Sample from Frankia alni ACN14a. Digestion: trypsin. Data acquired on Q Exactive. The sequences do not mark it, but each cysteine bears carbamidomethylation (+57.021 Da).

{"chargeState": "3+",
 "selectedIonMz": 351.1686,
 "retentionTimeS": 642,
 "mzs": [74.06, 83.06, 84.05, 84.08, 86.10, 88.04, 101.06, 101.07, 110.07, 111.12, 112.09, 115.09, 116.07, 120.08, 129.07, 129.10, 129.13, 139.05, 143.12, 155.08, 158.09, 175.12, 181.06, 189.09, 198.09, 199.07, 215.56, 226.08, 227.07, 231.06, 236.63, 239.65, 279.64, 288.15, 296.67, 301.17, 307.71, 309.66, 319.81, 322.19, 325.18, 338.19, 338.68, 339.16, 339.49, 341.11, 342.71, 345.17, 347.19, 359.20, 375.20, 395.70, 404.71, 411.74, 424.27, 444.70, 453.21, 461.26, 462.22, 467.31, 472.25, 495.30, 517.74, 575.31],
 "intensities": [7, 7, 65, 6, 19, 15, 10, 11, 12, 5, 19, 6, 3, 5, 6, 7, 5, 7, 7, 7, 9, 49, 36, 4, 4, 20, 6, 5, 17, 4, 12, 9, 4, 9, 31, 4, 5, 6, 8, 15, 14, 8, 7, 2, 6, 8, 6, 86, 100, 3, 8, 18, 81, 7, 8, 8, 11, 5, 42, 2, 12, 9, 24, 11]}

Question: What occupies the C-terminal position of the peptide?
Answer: It is arginine (R).

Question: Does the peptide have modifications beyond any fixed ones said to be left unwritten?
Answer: None.

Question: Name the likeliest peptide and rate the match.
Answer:
- QDDTNRFR: 0.99

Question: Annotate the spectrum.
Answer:
74.06 → immonium T
84.05 → immonium Q-NH3
88.04 → immonium D
101.07 → a1
112.09 → immonium R-NH3
120.08 → immonium F
158.09 → y1-NH3
175.12 → y1
226.08 → b2-H2O
227.07 → b2-NH3
231.06 → internal DD
239.65 → y3++
288.15 → y4-NH3++
296.67 → y4++
322.19 → y2
338.19 → y5-H2O++
338.68 → y5-NH3++
341.11 → b3-H2O
345.17 → precursor-H2O+++
347.19 → y5++
395.70 → y6-H2O++
404.71 → y6++
453.21 → y7-H2O++
461.26 → y3-NH3
462.22 → y7++
575.31 → y4-NH3

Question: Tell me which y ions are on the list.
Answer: y1, y2, y3, y4, y5, y6 and y7.

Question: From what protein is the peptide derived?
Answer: Alpha/beta hydrolase domain-containing protein (FRAAL0319, Q0RTV3), residues 310 to 317.

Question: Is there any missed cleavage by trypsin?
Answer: Yes: after R6 (1 in all).

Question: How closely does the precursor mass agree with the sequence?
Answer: Since the calculated m/z is 351.1687, the error works out to -0.3 ppm.